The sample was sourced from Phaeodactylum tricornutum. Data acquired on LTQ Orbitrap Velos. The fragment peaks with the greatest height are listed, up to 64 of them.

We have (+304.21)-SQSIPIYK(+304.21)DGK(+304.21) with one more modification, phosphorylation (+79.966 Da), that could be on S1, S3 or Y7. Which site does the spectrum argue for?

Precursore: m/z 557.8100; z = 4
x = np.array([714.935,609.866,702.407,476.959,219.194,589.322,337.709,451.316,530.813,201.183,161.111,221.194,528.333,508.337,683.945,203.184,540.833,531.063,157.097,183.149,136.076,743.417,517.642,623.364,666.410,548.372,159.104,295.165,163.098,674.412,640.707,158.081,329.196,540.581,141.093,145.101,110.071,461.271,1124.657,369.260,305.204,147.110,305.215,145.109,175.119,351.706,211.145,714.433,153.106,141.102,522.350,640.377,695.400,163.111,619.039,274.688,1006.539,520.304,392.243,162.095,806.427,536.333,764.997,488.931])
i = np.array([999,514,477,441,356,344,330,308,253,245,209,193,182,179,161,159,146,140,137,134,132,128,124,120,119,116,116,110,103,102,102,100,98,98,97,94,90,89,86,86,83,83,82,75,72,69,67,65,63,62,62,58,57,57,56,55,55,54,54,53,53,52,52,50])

Modification site S3, peptide (+304.21)-SQS(+79.97)IPIYK(+304.21)DGK(+304.21). Judged by b1 at 392.243 and b2 at 520.304, the fit is to S3 and not to S1. Take y7 3+ at 476.959, y5 2+ at 609.866 and y7 2+ at 714.935: this evidence fits S3 and not Y7.

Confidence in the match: secure, 98%
Peak annotations: imm Y = 136.076, int. IP-CO = 183.149, int. IP = 211.145, intact tag = 305.215, b1 = 392.243, y1 = 451.316, y7 3+ = 476.959, y2 = 508.337, b2 = 520.304, y4 2+ = 528.333, b3-H3PO4 = 589.322, y5 2+ = 609.866, y3 = 623.364, y6 2+ = 666.410, b4-H3PO4 = 702.407, y7 2+ = 714.935, parent 3+ = 743.417